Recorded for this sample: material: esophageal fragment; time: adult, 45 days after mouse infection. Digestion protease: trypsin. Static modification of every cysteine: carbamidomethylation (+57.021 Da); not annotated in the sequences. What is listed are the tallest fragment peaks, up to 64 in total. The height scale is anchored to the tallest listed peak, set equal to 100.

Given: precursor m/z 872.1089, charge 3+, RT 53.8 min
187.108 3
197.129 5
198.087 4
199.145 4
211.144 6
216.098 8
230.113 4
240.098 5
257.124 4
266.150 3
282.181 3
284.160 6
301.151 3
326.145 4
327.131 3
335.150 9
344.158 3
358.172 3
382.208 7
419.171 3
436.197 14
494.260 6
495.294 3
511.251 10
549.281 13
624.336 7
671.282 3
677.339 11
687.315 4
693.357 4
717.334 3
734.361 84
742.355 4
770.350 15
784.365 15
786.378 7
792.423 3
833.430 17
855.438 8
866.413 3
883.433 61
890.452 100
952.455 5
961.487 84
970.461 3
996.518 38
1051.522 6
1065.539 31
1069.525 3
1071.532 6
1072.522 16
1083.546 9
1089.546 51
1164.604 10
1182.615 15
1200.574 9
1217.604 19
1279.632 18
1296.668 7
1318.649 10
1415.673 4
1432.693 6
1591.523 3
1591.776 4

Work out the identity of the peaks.
| m/z | ion |
|---|---|
| 335.150 | y2 |
| 436.197 | y3 |
| 549.281 | y4 |
| 677.339 | y5 |
| 734.361 | y6 |
| 833.430 | y7 |
| 890.452 | y8 |
| 961.487 | y9 |
| 1089.546 | y10 |
| 1217.604 | y11 |
| 1318.649 | y12 |
| 1432.693 | y13 |
| 211.144 | b2 |
| 495.294 | b5 |
| 624.336 | b6 |
| 784.365 | b7 |
| 883.433 | b8 |
| 996.518 | b9 |
| 1083.546 | b10 |
| 1182.615 | b11 |
| 1296.668 | b12 |
| 419.171 | y3-NH3 |
| 717.334 | y6-NH3 |
| 1071.532 | y10-H2O |
| 1072.522 | y10-NH3 |
| 1200.574 | y11-NH3 |
| 1415.673 | y13-NH3 |
| 866.413 | b8-NH3 |
| 1065.539 | b10-H2O |
| 1164.604 | b11-H2O |
| 1279.632 | b12-NH3 |
| 855.438 | a8 |
| 187.108 | internal-SV |
| 197.129 | internal-PV |
| 198.087 | internal-NT-H2O |
| 216.098 | internal-NT |
| 230.113 | internal-TQ |
| 257.124 | internal-QQ |
| 301.151 | internal-SVN |
| 326.145 | internal-NTQ-H2O |
| 344.158 | internal-NTQ |
| 358.172 | internal-TQQ |
| 382.208 | internal-PVGQ |
| 511.251 | internal-PVGQE |
| 671.282 | internal-PVGQEC |

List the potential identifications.
IPVGQECVISVNTQQAGVGQLTCR
Probability: 99%
Next best: none

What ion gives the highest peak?
For m/z 890.452, the assignment is y8: the last 8 residues (GVGQLTCR), charge 1+.

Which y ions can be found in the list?
y2, y3, y4, y5, y6, y7, y8, y9, y10, y11, y12 and y13.

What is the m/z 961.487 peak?
The peak at m/z 961.487 comes from y9, that is, the last 9 residues (AGVGQLTCR), charge 1+.

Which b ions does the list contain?
b2, b5, b6, b7, b8, b9, b10, b11 and b12.